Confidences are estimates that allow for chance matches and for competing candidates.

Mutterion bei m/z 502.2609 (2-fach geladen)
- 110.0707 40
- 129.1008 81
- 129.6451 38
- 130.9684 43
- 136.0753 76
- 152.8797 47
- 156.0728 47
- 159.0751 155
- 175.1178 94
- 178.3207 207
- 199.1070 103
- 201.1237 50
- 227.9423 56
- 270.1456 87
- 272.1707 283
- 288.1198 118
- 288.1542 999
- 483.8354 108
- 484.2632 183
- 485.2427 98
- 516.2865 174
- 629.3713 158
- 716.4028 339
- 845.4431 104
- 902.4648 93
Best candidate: TGESLNQVR (confident, 99%)
Theoretical neutral mass: 1002.5094 Da | Precursor mass error: -2.2 ppm | Bond coverage: 6 of 8 | Observed mass: 1002.507 Da | Cleavage: one end was not made by the enzyme | Residues the ladder does not order: N6-V8
Fragment ions: 159.08 (b2), 175.12 (y1), 288.12 (b3), 516.29 (y4), 629.37 (y5), 716.40 (y6), 845.44 (y7), 902.46 (y8)

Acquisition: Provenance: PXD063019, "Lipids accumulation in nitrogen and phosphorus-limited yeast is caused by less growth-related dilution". Organisms in this study: Yarrowia lipolytica and Rhodotorula toruloides. The sample: strain: IFO0880; material: cells; method: label-free data-dependent acquisition, Orbitrap Fusion Lumos. Protein cleavage by trypsin. Which fragmentation method? HCD.